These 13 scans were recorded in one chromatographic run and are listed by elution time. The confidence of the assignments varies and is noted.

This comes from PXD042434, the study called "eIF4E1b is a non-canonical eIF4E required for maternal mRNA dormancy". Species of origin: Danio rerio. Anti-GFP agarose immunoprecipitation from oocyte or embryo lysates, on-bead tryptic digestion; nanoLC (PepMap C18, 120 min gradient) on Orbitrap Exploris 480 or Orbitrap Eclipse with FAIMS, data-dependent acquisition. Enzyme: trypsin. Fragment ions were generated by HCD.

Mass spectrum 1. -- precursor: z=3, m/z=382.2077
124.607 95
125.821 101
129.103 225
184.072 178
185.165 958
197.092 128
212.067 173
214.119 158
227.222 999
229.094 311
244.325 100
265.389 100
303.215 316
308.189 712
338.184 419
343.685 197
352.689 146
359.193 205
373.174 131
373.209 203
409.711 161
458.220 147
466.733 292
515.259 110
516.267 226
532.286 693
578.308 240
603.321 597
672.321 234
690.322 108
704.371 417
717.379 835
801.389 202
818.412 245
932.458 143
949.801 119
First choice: unknown

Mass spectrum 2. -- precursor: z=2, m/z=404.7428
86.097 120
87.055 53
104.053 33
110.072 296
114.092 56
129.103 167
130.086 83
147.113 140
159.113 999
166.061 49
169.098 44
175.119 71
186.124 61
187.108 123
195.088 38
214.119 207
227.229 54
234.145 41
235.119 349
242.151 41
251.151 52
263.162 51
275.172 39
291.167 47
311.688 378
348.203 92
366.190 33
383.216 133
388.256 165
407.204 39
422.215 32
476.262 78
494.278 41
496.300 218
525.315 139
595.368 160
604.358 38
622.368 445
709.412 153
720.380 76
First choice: VNVIHAR (0.90)
Peak labels:
mz,ion
86.097,L/I immonium
87.055,N immonium
110.072,H immonium
175.119,y1
186.124,a2
214.119,b2
366.190,y3-NH3
383.216,y3
496.300,y4
595.368,y5
709.412,y6

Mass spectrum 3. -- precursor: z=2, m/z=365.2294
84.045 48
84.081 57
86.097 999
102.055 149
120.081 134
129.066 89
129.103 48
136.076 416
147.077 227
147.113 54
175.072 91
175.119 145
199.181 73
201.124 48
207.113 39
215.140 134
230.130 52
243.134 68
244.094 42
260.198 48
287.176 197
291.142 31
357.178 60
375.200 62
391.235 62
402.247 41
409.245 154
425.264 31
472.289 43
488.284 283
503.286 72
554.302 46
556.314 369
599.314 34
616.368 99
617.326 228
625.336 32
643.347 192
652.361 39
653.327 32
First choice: no peptide assigned

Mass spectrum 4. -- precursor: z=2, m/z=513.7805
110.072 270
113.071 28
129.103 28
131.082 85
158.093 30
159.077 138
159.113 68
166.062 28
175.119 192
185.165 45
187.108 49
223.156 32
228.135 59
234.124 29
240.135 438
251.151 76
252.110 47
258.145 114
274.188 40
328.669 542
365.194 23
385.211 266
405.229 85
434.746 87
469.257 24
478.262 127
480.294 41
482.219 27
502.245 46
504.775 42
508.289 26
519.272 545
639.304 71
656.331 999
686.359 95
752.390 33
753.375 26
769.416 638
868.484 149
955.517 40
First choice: ASVFSFRGR (0.75)
Peak labels:
mz,ion
131.082,a2
158.093,y1-NH3
159.077,b2
159.113,int. SV-CO
175.119,y1
187.108,int. SV
240.135,b3-H2O
258.145,b3
385.211,y6++
434.746,y7++
469.257,y8-H2O++
478.262,y8++
504.775,p-H2O++
752.390,y6-NH3
769.416,y6
868.484,y7
955.517,y8

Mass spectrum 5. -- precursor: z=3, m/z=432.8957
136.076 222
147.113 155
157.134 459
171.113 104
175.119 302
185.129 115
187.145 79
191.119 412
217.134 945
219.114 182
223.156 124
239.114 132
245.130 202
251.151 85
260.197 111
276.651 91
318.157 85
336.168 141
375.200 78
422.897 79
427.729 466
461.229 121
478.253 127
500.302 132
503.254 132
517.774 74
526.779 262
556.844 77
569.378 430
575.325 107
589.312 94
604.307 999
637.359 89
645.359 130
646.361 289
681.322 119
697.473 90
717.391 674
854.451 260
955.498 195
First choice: unidentified

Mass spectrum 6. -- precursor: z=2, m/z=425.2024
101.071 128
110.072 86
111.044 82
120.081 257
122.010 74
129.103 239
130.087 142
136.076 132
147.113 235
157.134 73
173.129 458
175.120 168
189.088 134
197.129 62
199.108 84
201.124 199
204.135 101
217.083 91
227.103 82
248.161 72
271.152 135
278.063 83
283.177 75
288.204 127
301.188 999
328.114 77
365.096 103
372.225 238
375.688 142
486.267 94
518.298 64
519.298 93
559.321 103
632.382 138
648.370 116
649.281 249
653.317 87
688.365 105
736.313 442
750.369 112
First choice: no reliable match

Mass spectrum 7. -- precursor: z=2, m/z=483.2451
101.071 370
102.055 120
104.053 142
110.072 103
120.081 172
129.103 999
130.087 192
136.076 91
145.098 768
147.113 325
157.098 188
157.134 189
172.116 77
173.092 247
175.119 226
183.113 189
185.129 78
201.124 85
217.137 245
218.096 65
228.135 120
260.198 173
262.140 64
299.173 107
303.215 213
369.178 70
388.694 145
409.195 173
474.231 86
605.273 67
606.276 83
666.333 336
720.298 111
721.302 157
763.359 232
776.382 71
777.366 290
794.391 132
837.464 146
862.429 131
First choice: none found

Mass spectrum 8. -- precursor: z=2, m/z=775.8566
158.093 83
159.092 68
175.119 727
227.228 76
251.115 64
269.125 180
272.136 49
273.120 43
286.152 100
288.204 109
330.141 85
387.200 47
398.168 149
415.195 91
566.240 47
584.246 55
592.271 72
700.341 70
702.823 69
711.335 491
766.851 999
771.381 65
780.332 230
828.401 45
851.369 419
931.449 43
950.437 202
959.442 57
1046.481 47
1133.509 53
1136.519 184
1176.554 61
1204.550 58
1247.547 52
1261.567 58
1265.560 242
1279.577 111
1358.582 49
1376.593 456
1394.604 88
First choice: no confident match

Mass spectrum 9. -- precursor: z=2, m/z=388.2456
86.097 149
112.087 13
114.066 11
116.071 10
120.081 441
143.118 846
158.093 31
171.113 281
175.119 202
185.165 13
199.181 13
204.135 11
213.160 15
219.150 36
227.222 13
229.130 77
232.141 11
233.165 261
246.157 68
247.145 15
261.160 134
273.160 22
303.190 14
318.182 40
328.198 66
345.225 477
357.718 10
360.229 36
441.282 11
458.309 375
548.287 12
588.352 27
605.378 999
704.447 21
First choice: GLFLLGR (0.70); else VAFIIGR (0.10)
Peak labels under the best match:
mz,ion
86.097,L/I immonium
112.087,R-NH3 immonium
120.081,F immonium
143.118,a2
158.093,y1-NH3
171.113,b2
175.119,y1
232.141,y2
233.165,int. LF-CO
261.160,int. LF
303.190,y5++
318.182,b3
328.198,y3-NH3
345.225,y3
441.282,y4-NH3
458.309,y4
588.352,y5-NH3
605.378,y5

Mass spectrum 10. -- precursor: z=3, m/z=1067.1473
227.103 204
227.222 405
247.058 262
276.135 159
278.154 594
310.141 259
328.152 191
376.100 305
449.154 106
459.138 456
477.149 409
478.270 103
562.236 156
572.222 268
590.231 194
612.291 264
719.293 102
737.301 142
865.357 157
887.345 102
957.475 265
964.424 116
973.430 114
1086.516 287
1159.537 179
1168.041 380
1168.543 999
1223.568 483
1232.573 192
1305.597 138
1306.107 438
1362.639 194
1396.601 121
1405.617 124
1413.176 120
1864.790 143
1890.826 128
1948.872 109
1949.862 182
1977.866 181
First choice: no reliable match

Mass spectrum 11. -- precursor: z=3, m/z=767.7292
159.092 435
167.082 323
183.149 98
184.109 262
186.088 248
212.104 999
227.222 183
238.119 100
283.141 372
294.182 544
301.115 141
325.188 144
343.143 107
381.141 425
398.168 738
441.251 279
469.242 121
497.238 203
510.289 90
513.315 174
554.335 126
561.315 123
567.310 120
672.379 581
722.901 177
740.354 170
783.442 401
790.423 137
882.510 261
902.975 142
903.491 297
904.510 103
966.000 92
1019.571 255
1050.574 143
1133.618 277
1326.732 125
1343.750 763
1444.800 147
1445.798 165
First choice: none found

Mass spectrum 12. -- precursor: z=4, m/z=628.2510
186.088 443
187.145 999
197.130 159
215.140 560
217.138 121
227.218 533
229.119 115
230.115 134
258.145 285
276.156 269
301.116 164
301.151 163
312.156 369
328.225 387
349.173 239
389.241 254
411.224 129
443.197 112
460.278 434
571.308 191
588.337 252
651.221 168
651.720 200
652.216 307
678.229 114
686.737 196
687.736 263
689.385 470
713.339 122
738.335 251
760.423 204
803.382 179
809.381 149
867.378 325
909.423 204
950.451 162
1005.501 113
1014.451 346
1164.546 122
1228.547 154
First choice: no confident match

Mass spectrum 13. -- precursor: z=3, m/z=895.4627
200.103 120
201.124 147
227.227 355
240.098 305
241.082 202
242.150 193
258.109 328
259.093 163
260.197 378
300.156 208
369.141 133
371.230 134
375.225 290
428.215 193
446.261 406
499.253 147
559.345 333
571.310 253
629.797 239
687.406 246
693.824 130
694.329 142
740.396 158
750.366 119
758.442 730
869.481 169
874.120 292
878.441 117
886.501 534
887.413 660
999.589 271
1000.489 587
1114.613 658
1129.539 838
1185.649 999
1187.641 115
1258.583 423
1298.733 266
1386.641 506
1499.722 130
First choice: no peptide assigned